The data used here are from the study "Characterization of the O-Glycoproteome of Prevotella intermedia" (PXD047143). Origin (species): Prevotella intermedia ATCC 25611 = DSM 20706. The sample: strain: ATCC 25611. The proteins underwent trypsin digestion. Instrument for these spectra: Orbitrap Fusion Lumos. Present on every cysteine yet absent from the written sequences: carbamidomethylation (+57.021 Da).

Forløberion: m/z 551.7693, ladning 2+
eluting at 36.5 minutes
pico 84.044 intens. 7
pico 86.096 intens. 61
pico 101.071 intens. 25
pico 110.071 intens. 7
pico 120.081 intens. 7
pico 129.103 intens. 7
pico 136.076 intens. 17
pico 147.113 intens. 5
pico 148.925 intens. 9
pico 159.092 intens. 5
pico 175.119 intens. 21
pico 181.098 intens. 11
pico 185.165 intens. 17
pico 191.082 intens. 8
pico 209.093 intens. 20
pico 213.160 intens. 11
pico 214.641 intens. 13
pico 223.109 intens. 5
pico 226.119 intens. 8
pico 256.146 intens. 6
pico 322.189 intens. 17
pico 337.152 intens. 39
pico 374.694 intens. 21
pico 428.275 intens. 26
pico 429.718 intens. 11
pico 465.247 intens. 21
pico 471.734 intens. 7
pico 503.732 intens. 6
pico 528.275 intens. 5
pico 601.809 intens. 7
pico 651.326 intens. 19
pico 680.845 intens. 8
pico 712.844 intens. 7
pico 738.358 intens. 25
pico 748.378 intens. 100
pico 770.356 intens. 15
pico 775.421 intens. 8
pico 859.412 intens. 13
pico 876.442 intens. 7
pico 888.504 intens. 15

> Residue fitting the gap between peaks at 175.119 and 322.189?
A residue mass of 147.068, that of phenylalanine (F), matches the observed gap of 147.070.

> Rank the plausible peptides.
EPQPWE(me)FR, very likely

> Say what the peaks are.
m/z 175.119: y1
m/z 322.189: y2
m/z 465.247: y3
m/z 651.326: y4
m/z 748.378: y5
m/z 374.694: y5 2+
m/z 876.442: y6
m/z 859.412: y6-NH3
m/z 429.718: y6-H2O 2+
m/z 209.093: b2-H2O
m/z 337.152: b3-H2O
m/z 226.119: int. PQ
m/z 84.044: immonium E-H2O
m/z 101.071: immonium Q
m/z 120.081: immonium F
m/z 159.092: immonium W

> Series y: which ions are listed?
y1, y2, y3, y4, y5 and y6.